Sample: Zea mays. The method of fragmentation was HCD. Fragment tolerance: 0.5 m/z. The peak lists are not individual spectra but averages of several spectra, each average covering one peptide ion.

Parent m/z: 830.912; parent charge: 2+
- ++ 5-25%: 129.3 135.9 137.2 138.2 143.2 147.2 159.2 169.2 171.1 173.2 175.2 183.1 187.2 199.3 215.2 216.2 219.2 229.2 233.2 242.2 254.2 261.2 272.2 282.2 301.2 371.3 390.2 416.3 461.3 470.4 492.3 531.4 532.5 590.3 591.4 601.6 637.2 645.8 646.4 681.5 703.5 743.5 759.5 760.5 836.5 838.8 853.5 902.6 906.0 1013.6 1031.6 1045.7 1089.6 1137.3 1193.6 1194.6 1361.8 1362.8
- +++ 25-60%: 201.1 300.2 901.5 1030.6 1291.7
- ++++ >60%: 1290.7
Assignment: EAVAPYEAALDDLQR
Match probability: 0.99
Alternatives: none close
PTMs: none
Calculated monoisotopic mass: 1659.8104 Da
Share of listed intensity explained: 60%
Backbone bonds with an ion: 11 of 14
Residues whose order the peaks leave open: E1-A2, L13-Q14
Identified fragments: [(173.2, "a2"), (175.2, "y1"), (183.1, "b2-H2O"), (201.1, "b2"), (272.2, "a3"), (282.2, "b3-H2O"), (300.2, "b3"), (371.3, "b4"), (416.3, "y3"), (531.4, "y4"), (645.8, "y11^2"), (646.4, "y5"), (681.5, "y12^2"), (759.5, "y6"), (901.5, "y8"), (1013.6, "y9-NH3"), (1030.6, "y9"), (1031.6, "y9 M+1"), (1193.6, "y10"), (1194.6, "y10 M+1"), (1290.7, "y11"), (1291.7, "y11 M+1"), (1361.8, "y12"), (1362.8, "y12 M+1")]